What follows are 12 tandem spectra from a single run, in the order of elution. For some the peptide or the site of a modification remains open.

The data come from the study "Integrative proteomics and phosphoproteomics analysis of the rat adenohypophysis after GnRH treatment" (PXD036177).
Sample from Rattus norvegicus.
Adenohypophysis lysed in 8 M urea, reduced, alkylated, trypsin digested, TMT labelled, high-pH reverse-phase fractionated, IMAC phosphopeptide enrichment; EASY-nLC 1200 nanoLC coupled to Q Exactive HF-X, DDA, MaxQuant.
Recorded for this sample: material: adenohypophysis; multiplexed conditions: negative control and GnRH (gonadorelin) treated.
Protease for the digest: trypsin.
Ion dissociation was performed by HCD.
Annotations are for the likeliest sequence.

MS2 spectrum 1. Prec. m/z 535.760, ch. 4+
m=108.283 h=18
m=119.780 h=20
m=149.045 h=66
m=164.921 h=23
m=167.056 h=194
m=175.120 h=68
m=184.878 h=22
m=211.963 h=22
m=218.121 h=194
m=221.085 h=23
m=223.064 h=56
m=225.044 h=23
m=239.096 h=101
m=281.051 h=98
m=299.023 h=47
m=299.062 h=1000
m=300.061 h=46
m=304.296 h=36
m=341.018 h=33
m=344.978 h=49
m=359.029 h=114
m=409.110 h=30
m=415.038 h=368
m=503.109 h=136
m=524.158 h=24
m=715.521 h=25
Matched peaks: no assignments
What it could be: unassigned
Measured neutral mass: 2139.011 Da

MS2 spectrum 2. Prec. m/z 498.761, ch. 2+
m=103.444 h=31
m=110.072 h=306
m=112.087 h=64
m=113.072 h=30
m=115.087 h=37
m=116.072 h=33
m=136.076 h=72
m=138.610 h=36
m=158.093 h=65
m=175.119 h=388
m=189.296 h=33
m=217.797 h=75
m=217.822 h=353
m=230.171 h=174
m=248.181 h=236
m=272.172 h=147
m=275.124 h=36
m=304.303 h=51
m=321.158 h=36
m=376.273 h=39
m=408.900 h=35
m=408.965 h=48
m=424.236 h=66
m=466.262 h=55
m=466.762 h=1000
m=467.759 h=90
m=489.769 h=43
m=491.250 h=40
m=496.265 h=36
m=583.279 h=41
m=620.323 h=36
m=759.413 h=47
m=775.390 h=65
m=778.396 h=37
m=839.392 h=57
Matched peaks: no assignments
What it could be: unknown
Measured neutral mass: 995.507 Da

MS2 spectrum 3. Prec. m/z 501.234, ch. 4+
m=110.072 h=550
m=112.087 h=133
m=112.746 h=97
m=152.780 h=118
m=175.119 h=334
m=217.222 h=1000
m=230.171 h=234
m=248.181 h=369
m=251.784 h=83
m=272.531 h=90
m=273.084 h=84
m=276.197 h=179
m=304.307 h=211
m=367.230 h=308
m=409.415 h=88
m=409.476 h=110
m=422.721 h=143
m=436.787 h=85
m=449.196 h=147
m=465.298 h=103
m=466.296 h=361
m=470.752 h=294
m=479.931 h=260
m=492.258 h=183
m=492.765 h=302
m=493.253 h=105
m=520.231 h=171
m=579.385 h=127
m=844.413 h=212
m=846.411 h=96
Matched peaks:
110.072,imm. H
112.087,imm. R-NH3
175.119,y1
230.171,intact tag
367.230,b1
449.196,y4
466.296,b2
520.231,y5
579.385,b3
What it could be:
  (tmt)-HVIPGHM(ox)AC(cam)SM(ox)AC(cam)GGR (0.85)
Calculated monoisotopic mass: 2000.9004 Da
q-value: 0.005
From protein: Protein tyrosine phosphatase domain-containing protein 1 (Ptpdc1, A6J6Y8)
Measured neutral mass: 2000.907 Da

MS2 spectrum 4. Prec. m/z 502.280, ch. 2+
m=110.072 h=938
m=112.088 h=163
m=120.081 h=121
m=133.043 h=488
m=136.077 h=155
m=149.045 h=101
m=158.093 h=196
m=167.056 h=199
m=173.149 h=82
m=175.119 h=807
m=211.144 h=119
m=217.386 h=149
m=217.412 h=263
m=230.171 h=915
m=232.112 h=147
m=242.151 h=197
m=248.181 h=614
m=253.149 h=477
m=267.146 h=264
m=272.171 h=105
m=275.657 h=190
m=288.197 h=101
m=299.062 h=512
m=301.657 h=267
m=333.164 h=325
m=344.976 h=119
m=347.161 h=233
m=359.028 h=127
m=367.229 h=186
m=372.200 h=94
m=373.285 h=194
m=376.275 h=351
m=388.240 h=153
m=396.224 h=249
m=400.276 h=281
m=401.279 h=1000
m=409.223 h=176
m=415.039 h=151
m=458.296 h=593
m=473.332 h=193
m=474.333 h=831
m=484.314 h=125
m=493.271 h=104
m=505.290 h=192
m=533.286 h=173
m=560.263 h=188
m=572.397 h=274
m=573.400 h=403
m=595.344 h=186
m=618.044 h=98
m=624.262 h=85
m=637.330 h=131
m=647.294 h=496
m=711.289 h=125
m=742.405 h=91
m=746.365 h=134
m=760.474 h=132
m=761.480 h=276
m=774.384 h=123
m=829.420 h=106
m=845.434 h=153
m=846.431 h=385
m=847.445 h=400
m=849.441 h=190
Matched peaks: no assignments
What it could be: unassigned
Measured neutral mass: 1002.545 Da

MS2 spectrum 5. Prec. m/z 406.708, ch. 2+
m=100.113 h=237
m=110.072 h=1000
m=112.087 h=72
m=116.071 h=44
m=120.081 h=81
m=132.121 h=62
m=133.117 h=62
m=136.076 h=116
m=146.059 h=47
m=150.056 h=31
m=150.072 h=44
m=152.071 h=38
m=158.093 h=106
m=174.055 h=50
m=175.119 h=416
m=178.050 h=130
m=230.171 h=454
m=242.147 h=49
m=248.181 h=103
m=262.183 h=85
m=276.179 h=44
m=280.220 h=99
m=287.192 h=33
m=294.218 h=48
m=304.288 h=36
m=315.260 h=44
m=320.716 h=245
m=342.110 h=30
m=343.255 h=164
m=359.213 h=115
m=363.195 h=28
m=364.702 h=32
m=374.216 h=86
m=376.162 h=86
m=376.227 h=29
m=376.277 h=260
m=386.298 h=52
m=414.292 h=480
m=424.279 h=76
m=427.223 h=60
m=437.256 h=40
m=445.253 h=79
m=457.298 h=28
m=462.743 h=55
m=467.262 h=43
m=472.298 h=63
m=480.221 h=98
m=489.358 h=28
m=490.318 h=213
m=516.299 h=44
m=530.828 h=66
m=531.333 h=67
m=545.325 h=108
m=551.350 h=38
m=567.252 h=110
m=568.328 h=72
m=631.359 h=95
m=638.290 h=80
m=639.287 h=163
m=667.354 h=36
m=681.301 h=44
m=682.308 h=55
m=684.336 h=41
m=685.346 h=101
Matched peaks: no assignments
What it could be: unknown
Measured neutral mass: 811.401 Da

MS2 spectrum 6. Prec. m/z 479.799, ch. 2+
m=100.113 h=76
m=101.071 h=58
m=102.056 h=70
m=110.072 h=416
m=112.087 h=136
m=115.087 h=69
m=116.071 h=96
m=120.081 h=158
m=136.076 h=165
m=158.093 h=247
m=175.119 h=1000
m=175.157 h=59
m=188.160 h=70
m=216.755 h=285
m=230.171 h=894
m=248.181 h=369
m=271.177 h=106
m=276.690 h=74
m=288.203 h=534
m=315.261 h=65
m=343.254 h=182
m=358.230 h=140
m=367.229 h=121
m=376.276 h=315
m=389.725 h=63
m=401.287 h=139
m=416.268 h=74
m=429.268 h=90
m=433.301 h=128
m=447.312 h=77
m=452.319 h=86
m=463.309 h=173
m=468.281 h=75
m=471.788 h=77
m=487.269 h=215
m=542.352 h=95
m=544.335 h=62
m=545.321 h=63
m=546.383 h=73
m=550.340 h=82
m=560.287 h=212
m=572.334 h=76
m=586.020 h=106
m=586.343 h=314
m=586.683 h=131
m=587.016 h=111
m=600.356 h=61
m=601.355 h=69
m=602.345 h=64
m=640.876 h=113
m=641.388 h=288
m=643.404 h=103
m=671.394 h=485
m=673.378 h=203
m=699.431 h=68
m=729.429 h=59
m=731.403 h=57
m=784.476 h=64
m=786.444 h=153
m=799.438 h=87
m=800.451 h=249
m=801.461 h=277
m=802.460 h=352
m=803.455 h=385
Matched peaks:
102.056,imm. E
112.087,imm. R-NH3
158.093,y1-NH3
175.119,y1
230.171,intact tag
271.177,y2-NH3
288.203,y2
358.230,b2
401.287,y3
429.268,b3
671.394,b5
784.476,b6
What it could be:
  (tmt)-GAAELIR (0.45)
Measured neutral mass: 957.583 Da

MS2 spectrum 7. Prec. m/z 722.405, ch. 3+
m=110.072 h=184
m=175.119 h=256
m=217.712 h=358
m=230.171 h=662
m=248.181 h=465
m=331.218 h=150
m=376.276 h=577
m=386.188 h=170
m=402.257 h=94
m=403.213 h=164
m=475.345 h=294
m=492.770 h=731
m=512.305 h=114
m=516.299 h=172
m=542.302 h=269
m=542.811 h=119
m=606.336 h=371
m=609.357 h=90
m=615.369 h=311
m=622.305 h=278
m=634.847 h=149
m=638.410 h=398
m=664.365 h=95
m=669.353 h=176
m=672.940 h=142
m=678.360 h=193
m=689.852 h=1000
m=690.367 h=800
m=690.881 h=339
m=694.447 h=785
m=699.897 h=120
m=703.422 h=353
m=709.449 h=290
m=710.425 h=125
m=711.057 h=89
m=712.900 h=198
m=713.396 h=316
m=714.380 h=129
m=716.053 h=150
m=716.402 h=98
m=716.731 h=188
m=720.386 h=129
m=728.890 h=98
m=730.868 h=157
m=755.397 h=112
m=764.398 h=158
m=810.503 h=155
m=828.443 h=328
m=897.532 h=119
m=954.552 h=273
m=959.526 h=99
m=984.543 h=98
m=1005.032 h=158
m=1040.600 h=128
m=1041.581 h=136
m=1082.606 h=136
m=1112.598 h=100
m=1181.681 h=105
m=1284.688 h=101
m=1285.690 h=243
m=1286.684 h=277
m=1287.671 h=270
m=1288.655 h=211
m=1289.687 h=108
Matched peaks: no assignments
What it could be: no confident match
Measured neutral mass: 2164.193 Da

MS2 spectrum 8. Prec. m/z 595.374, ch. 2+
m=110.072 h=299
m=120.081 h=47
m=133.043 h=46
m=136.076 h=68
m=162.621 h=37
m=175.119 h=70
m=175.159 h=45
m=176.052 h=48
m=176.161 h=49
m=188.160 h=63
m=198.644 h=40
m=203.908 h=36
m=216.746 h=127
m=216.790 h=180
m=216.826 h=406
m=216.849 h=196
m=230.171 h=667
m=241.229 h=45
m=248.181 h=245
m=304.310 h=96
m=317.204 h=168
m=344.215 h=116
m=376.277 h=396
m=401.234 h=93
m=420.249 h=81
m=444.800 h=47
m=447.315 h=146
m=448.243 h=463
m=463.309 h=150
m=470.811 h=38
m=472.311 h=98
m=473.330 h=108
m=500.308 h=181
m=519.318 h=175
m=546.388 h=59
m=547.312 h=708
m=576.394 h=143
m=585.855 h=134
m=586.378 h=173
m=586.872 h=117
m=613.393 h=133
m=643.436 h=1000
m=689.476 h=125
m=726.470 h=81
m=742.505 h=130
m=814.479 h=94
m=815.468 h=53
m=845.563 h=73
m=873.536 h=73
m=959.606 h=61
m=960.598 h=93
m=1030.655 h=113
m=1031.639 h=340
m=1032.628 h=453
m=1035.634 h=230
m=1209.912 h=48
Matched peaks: no assignments
What it could be: unidentified
Measured neutral mass: 1188.733 Da

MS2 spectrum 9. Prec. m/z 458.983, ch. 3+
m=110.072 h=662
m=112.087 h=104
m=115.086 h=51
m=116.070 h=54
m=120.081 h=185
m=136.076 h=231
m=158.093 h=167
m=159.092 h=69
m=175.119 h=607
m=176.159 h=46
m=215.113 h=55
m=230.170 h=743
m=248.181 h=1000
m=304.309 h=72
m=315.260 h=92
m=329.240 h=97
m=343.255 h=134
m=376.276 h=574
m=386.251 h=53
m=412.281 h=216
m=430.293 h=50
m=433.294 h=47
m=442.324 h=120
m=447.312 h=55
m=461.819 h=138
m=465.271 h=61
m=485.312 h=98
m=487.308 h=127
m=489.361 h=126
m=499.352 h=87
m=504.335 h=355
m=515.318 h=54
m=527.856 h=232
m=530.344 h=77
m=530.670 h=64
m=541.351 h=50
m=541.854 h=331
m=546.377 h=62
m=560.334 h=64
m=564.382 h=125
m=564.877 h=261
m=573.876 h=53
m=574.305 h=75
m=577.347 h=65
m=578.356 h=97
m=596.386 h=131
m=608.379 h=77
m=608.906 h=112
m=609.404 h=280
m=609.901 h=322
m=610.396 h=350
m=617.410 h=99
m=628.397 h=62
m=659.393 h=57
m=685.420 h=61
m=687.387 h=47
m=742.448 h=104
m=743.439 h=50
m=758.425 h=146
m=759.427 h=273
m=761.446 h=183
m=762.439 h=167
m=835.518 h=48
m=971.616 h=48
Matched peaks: no assignments
What it could be: no reliable match
Measured neutral mass: 1373.927 Da

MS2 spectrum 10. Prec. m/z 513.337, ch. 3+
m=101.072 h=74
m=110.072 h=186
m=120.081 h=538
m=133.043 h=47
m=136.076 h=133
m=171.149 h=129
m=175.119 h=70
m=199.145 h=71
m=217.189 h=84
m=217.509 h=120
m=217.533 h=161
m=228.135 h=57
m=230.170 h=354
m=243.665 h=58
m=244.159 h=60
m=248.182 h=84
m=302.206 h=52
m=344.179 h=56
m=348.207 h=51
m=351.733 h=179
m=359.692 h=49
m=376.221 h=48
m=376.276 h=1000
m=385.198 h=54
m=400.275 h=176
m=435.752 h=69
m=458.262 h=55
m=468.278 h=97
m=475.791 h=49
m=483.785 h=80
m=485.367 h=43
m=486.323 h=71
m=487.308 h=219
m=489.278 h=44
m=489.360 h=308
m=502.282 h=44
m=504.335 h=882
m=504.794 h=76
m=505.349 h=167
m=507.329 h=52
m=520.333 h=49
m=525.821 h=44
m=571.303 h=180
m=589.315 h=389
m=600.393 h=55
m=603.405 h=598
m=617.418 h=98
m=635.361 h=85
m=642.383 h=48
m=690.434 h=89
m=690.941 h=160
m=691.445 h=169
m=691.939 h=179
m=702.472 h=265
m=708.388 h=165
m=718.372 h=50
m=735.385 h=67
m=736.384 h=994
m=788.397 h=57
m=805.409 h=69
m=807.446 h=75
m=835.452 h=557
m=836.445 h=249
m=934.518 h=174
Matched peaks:
120.081,imm. F
230.170,intact tag
351.733,b2^2
376.276,y1
475.791,b4^2
489.360,y2
507.329,precursor-H2O^3
What it could be:
  (tmt)-K(tmt)DTFVLK(tmt) (0.50)
Measured neutral mass: 1536.989 Da
Likely interfering peptide: (tmt)-GASGSFVVVQK(tmt), charge 3, m/z 512.98; its peaks: b4 502.282, y2 504.335, b5 589.315, y3 603.405, y4 702.472, b6 736.384, b7 835.452, b8 934.518

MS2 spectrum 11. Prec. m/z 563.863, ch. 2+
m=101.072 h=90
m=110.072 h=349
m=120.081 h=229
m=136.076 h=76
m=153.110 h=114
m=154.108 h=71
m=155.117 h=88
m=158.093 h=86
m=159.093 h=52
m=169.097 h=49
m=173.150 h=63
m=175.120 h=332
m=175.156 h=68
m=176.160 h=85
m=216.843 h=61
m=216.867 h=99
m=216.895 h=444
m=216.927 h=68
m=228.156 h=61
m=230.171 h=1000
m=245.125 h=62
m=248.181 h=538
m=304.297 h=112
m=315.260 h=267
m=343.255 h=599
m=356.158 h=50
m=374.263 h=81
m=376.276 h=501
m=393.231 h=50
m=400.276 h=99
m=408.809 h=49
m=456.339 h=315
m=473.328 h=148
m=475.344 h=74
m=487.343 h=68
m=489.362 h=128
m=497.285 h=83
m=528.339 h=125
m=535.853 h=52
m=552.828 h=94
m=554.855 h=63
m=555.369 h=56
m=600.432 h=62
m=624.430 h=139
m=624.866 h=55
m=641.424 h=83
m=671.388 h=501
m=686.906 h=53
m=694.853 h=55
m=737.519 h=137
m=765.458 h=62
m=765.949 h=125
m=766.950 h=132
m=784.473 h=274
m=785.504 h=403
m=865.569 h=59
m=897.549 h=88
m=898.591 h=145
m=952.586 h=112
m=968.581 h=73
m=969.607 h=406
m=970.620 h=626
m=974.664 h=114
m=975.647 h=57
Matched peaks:
101.072,imm. Q
158.093,y1-NH3
175.120,y1
230.171,intact tag
245.125,y2-NH3
315.260,a1
343.255,b1
456.339,b2
554.855,precursor-H2O^2
624.430,b4
671.388,y6
737.519,b5
784.473,y7
865.569,b6
What it could be:
  (tmt)-IIPALQSR (0.85)
Calculated monoisotopic mass: 1125.7073 Da
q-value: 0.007
From protein: Replication factor C subunit 5 (Rfc5, B5DF29)
Measured neutral mass: 1125.711 Da

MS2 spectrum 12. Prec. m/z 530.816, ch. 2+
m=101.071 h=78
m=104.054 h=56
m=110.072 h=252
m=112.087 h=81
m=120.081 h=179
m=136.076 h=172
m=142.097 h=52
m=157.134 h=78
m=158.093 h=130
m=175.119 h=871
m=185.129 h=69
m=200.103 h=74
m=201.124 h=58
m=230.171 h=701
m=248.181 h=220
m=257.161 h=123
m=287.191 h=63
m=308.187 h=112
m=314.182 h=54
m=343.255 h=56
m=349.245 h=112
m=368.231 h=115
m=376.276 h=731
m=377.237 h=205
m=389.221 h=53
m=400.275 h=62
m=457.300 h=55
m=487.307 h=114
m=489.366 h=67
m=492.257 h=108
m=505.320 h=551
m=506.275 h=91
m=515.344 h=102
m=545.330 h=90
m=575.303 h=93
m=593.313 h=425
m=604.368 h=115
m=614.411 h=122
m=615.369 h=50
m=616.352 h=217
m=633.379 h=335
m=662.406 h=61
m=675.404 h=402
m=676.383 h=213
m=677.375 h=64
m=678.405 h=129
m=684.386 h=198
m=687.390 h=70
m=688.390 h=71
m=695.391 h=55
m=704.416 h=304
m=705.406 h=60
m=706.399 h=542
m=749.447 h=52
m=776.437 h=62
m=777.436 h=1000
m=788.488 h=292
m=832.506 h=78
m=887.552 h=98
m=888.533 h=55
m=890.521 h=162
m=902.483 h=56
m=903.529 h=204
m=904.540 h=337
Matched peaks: no assignments
What it could be: unknown
Measured neutral mass: 1059.617 Da
Some peaks fit a peptide that may have been co-isolated: (tmt)-GIGFAIVR, charge 2, m/z 531.34; its peaks: y1 175.119, b2 400.275, b3 457.300, b4 604.368, b5 675.404, b6 788.488, b7 887.552